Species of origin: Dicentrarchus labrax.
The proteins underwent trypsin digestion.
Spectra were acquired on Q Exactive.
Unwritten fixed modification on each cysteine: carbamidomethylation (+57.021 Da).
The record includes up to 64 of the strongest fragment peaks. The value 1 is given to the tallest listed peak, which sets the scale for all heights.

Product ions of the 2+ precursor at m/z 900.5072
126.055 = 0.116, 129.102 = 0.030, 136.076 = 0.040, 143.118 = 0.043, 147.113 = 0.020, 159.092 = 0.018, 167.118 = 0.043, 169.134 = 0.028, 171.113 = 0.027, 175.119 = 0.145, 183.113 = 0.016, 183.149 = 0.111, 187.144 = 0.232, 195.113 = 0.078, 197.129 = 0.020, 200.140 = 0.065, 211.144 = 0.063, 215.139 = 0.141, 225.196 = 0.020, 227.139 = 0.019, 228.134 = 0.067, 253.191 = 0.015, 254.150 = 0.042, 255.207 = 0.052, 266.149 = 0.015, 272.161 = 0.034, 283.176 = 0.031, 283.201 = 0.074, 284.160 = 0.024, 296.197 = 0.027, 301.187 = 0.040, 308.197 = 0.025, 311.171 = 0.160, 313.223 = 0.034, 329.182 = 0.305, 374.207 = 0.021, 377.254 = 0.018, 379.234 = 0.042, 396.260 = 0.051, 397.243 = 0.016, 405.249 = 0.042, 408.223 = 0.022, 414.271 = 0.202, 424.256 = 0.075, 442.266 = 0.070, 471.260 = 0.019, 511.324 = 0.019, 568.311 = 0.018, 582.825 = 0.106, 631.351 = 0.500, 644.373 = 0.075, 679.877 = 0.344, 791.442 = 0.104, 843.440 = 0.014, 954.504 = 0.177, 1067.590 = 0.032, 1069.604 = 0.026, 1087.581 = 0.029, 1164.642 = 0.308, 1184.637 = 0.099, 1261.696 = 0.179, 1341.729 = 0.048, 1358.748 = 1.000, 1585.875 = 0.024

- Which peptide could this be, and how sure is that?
  * TLGGIPPPIYFGALIDR | secure, 99%

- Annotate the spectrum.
  175.119 -> y1, 644.373 -> y6, 791.442 -> y7, 954.504 -> y8, 1067.590 -> y9, 1164.642 -> y10, 582.825 -> y10^2, 1261.696 -> y11, 631.351 -> y11^2, 1358.748 -> y12, 679.877 -> y12^2, 1585.875 -> y15, 215.139 -> b2, 272.161 -> b3, 329.182 -> b4, 442.266 -> b5, 1341.729 -> y12-NH3, 197.129 -> b2-H2O, 254.150 -> b3-H2O, 311.171 -> b4-H2O, 424.256 -> b5-H2O, 187.144 -> a2, 301.187 -> a4, 414.271 -> a5, 143.118 -> LG-CO internal, 167.118 -> PP-CO internal, 171.113 -> LG internal, 183.149 -> IP-CO internal, 195.113 -> PP internal, 211.144 -> IP internal, 228.134 -> LGG internal, 308.197 -> IPP internal, 374.207 -> PIY internal, 405.249 -> IPPP internal, 471.260 -> PPIY internal, 568.311 -> PPPIY internal, 136.076 -> immonium Y

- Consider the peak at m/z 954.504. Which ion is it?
  m/z: 954.504 | Ion: y8 | Description: the last 8 residues (YFGALIDR), charge 1+